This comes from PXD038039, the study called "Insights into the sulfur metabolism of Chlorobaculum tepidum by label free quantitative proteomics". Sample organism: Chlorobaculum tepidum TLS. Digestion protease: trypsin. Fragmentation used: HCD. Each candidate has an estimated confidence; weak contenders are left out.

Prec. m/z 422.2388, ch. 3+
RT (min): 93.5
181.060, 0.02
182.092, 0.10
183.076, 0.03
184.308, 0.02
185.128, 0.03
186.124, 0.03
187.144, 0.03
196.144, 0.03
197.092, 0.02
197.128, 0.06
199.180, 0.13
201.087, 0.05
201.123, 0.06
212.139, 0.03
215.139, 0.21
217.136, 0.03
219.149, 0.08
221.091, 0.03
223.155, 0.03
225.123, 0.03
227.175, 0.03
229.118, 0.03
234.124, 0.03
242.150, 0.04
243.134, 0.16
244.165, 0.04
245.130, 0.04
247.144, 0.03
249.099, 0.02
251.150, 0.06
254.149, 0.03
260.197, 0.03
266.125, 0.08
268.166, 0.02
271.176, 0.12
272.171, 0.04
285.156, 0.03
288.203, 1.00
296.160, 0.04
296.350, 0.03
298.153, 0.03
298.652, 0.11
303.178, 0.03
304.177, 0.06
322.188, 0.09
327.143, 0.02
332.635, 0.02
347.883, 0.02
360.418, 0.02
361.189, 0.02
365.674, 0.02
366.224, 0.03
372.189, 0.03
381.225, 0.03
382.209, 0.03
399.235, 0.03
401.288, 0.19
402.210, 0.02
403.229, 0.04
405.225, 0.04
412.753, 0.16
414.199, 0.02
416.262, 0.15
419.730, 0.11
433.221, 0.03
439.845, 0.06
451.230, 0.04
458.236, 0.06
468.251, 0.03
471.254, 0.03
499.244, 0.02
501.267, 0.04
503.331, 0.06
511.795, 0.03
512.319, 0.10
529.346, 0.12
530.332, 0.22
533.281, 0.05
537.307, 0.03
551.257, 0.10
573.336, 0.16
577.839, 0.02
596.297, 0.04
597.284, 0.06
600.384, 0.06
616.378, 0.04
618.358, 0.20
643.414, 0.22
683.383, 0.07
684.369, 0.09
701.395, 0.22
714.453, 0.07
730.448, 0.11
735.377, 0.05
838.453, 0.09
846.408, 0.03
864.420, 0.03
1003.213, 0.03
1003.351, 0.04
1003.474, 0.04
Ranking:
* LEALHQGLDIR (confidence 99%)
Modified residues: none
Molecular formula: C55H93N17O17
Monoisotopic mass: 1263.6935 Da
Precursor mass error: +0.8 ppm
Intensity explained: 36%
Backbone bonds with an ion: 6 of 10
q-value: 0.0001
Protein match: Cell division protein FtsX (CT0315, Q8KFL1)
Residues: 135-145
Peak assignments: {"a2": 215.139, "b2-H2O": 225.123, "b2": 243.134, "y2-NH3": 271.176, "y2": 288.203, "b3-H2O": 296.160, "internal ALH": 322.188, "y3": 403.229, "internal QGLD": 414.199, "y7 2+": 419.730, "internal EALH": 451.230, "y9 2+": 511.795, "y5": 573.336, "y6-H2O": 683.383, "y6-NH3": 684.369, "y6": 701.395, "y7": 838.453}
Probably co-isolated: QALEILR (2+, m/z 421.76): y3 401.288, y4 530.332, y5 643.414, y6 714.453